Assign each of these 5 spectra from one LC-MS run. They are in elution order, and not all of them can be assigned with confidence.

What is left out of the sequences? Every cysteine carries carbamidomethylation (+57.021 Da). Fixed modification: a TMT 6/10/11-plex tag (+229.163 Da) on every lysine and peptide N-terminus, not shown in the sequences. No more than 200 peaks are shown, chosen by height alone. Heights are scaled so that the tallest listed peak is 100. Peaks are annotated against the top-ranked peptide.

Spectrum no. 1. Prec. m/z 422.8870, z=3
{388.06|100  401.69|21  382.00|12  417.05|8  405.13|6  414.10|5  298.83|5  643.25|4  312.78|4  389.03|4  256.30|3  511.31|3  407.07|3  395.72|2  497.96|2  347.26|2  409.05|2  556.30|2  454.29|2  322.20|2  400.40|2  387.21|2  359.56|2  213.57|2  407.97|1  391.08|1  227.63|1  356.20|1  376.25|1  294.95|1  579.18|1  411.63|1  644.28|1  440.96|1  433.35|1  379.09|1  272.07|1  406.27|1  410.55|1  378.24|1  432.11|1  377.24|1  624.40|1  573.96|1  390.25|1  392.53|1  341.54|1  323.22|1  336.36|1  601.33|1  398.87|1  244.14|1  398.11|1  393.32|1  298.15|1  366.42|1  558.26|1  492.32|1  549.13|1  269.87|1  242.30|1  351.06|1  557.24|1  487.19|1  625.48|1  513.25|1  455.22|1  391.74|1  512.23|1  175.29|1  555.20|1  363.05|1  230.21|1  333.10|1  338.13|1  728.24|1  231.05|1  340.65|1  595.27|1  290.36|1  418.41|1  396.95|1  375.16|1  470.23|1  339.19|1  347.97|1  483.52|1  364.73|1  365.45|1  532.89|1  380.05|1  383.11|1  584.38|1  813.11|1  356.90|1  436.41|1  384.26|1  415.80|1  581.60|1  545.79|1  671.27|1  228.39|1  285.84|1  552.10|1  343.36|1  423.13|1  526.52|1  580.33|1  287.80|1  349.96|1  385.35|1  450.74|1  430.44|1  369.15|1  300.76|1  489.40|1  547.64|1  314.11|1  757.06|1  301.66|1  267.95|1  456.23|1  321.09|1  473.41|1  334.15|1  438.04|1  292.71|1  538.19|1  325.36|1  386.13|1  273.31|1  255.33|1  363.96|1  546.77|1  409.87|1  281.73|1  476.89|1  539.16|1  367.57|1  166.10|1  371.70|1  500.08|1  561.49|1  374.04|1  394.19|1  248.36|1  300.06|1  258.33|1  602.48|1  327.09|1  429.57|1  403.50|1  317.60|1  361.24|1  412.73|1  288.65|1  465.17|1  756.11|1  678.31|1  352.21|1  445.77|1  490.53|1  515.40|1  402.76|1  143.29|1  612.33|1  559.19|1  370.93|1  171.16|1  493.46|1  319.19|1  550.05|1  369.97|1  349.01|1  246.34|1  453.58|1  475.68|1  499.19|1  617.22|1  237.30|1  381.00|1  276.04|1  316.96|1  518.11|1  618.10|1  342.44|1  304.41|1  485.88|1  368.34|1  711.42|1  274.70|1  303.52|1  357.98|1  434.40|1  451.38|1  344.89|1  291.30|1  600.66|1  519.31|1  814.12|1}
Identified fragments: 256.30 (b3^2+) | 312.78 (b4^2+) | 347.26 (b5-18^2+) | 407.07 (y7^2+) | 417.05 (parent-18^3+) | 511.31 (b3) | 512.23 (b3 13C) | 643.25 (y5) | 644.28 (y5 13C)
Likeliest peptide: SHGLSM[+15.9949]AYR
Certainty: 0.90
PTMs: oxidation on M6
Stretches of unproven order: S1-H2, S5-R9

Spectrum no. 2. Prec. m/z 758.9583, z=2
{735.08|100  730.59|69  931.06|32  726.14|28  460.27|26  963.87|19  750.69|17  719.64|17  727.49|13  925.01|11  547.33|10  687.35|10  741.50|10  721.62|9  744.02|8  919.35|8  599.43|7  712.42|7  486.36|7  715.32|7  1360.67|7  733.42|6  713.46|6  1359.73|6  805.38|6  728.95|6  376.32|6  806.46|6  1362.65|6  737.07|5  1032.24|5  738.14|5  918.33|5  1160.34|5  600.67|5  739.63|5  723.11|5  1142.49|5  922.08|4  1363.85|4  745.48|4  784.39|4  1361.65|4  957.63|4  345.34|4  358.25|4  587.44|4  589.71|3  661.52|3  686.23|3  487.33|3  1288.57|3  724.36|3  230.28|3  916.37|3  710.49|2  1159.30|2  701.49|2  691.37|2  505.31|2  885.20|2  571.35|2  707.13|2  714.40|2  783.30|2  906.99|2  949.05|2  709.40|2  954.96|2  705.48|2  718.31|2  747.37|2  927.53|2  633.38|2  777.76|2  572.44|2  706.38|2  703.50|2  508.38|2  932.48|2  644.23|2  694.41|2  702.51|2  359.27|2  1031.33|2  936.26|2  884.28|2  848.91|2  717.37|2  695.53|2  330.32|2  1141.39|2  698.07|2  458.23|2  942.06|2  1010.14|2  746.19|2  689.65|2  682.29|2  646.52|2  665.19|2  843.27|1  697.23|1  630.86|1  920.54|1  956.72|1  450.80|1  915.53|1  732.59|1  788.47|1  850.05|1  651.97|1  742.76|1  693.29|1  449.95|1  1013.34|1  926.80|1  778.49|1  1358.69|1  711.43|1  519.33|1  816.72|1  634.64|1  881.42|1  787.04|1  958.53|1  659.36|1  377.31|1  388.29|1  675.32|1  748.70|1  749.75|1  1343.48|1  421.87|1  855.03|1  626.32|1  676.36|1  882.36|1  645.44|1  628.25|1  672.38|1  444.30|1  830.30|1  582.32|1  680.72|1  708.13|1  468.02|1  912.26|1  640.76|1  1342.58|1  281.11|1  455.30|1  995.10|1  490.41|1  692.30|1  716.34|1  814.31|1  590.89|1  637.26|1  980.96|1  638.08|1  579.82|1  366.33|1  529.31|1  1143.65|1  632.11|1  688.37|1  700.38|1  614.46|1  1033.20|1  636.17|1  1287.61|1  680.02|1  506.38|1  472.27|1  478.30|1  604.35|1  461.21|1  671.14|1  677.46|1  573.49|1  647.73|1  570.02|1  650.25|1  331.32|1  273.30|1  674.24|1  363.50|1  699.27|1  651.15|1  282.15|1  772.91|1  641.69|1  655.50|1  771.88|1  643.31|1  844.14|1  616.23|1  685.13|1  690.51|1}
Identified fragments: 376.32 (y1) | 377.31 (y1 13C) | 460.27 (y6^2+) | 486.36 (b2) | 505.31 (y2) | 506.38 (y2 13C) | 599.43 (b3) | 712.42 (b4) | 805.38 (y5)
Likeliest peptide: QQIIATQEK
Certainty: 0.90
PTMs: only the fixed ones
Stretches of unproven order: Q1-Q2, A5-Q7

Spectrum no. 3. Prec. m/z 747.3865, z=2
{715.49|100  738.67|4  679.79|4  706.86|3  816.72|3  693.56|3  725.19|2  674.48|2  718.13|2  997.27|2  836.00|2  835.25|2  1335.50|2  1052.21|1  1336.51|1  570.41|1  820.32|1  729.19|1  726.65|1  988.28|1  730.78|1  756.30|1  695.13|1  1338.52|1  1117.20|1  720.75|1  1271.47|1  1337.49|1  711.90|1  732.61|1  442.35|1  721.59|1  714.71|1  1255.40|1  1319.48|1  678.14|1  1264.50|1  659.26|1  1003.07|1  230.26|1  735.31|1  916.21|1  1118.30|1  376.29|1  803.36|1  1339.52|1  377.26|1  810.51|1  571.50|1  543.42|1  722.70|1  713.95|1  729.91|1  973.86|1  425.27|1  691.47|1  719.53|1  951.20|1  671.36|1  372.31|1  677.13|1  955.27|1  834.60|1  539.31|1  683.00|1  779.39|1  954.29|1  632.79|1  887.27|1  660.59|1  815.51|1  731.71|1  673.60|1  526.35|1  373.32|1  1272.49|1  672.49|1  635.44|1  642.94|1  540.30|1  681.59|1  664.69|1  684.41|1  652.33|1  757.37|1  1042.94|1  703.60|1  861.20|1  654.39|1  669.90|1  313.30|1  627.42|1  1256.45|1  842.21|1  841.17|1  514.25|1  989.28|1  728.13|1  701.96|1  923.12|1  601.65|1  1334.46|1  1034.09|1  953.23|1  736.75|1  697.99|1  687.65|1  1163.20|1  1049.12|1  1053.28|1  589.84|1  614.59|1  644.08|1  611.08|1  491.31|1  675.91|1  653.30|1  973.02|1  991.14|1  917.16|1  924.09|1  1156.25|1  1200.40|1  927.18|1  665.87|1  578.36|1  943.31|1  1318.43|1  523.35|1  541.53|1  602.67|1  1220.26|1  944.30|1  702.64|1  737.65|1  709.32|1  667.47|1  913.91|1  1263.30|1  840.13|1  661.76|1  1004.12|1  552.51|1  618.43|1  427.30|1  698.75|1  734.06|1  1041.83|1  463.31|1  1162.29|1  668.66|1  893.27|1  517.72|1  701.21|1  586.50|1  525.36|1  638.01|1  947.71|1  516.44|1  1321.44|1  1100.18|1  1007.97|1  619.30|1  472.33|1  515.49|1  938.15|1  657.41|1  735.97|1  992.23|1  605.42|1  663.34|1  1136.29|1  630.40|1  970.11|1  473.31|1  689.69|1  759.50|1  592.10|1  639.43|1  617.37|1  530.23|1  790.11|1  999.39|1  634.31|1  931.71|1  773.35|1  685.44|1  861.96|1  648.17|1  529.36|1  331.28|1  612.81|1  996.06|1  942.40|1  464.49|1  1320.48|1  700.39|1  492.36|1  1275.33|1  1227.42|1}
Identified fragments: no assignments
Likeliest peptide: M[+15.9949]NSLEMTPAVR
Certainty: 0.60

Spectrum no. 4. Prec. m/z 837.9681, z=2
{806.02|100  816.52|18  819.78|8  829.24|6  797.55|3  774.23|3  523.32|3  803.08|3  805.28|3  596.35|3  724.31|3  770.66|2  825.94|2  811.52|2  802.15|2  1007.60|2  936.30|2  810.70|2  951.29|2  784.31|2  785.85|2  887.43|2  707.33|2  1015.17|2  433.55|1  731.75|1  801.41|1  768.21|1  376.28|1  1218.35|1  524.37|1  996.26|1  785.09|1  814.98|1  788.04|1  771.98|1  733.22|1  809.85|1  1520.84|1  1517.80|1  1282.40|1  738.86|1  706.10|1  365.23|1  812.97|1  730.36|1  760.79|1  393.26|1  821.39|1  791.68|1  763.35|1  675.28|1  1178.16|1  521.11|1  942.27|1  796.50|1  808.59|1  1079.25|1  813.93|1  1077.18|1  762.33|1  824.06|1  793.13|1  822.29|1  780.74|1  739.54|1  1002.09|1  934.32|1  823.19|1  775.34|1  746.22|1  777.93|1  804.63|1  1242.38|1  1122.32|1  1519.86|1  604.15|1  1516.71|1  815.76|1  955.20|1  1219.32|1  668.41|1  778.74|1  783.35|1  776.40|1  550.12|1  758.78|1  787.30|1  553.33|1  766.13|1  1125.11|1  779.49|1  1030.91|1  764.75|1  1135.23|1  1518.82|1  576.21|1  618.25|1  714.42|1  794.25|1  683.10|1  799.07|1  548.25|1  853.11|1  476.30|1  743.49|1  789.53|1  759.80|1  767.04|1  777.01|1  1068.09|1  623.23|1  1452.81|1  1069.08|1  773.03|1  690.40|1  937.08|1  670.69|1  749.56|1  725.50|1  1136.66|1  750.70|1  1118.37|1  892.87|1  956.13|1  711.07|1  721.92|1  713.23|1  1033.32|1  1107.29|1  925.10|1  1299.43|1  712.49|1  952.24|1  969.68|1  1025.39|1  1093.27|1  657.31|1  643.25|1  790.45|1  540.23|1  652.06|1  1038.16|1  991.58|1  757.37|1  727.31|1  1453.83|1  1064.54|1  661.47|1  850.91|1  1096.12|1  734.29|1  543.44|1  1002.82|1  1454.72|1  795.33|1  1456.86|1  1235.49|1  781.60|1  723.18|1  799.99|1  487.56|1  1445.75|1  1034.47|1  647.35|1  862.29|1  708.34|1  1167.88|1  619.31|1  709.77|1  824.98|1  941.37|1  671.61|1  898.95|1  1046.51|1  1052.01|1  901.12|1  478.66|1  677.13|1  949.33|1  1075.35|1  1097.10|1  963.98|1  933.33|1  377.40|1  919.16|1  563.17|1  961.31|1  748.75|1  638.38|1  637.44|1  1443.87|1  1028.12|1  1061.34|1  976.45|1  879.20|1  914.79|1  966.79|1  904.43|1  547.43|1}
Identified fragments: 523.32 (b2-17) | 596.35 (y3) | 724.31 (y4) | 725.50 (y4 13C)
Likeliest peptide: YM[+15.9949]QAVIQYGK
Certainty: 0.90
PTMs: oxidation on M2
Stretches of unproven order: Y1-I6, Y8-K10

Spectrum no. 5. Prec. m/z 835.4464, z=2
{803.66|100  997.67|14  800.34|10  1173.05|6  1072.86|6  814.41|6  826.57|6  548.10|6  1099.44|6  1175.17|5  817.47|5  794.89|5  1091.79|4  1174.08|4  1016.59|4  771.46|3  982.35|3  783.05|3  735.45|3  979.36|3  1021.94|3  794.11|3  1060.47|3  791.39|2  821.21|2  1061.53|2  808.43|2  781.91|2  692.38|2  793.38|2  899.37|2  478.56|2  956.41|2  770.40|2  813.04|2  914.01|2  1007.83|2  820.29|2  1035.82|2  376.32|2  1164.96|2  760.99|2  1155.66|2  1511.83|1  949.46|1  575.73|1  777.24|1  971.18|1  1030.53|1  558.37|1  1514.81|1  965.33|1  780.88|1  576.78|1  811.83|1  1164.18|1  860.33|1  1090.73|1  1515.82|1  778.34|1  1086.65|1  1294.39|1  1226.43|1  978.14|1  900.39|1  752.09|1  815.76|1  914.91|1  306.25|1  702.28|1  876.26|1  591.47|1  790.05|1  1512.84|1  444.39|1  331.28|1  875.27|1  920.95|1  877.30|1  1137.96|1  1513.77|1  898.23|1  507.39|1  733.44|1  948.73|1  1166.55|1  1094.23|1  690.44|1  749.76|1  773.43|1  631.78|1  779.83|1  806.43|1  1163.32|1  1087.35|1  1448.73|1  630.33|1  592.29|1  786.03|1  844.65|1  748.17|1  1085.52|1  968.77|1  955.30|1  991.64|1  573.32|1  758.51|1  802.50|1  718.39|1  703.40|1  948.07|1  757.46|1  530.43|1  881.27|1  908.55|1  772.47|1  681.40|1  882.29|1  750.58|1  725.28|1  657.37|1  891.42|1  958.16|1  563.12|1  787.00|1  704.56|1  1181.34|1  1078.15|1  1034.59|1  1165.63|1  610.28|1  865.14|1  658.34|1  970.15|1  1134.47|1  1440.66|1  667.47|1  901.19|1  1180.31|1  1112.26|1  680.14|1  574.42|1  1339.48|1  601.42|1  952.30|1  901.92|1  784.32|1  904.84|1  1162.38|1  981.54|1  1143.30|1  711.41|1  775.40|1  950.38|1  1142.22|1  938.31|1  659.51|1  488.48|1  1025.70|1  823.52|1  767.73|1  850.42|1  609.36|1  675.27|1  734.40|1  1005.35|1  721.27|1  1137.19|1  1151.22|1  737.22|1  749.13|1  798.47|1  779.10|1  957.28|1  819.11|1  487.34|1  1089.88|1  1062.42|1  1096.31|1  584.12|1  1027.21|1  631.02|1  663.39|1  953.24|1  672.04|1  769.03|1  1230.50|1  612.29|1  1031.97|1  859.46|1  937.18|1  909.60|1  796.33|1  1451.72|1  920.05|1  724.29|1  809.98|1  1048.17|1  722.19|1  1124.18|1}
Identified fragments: 692.38 (y4) | 826.57 (parent-18^2+)
Likeliest peptide: TLNCM[+15.9949]IGQMK
Certainty: 0.90
PTMs: oxidation on M5
Stretches of unproven order: T1-I6, G7-K10

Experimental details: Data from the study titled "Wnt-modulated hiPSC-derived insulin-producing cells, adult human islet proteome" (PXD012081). The sample is from Homo sapiens. The enzyme used for digestion was trypsin. For these measurements the instrument was Orbitrap Fusion and fragmentation was done by CID. Low-resolution MS/MS; allow 0.5 m/z on fragment masses.